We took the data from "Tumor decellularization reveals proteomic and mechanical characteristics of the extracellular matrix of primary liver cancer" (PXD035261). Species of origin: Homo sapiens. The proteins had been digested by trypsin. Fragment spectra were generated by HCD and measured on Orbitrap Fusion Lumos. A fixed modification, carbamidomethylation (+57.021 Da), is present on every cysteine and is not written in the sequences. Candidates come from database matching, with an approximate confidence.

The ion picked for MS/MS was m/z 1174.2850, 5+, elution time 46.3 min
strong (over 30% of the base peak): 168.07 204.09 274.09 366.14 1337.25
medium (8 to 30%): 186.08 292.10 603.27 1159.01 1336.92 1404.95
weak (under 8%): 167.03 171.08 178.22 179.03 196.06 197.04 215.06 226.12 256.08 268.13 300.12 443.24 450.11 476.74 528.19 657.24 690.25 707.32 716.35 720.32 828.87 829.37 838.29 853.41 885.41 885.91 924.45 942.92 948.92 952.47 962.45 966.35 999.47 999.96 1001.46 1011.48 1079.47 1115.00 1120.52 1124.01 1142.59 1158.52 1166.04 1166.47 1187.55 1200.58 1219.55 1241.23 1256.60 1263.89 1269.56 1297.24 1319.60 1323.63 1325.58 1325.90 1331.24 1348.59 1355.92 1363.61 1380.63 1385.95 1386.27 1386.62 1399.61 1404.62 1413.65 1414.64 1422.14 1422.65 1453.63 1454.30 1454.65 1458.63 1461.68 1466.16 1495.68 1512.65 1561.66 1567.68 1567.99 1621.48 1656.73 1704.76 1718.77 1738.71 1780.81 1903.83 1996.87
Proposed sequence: CECPPGHQLSPNISACIDINECELSAHLCPNGR, glycosylated (about 2061 Da of glycan, composition uncertain), taking the precursor as the M+1 isotope peak, 90%
Interpreted peaks:
oxonium HexNAc-2H2O: 168.07
oxonium HexNAc-H2O: 186.08
oxonium HexNAc: 204.09
oxonium HexHexNAc: 366.14
y4: 443.24
b3: 450.11
oxonium Hex2HexNAc: 528.19
y5: 603.27
y12²⁺: 707.32
y6: 716.35
y14²⁺: 828.87
y14²⁺ iso1: 829.37
b7: 838.29
y7: 853.41
y15²⁺: 885.41
y15²⁺ iso1: 885.91
y8: 924.45
y16²⁺: 942.92
b8: 966.35
y17²⁺: 999.47
y9: 1011.48
y18²⁺: 1079.47
y19²⁺: 1115.00
y20²⁺: 1158.52
y20²⁺ iso1: 1159.01
b10: 1166.47
Y1³⁺: 1336.92
Y1³⁺ iso1: 1337.25
Y2³⁺: 1404.62
Y2³⁺ iso1: 1404.95
y12: 1413.65
y12 iso1: 1414.64
Y3³⁺: 1458.63
Y4³⁺: 1512.65
y14: 1656.73
b17-H2O: 1903.83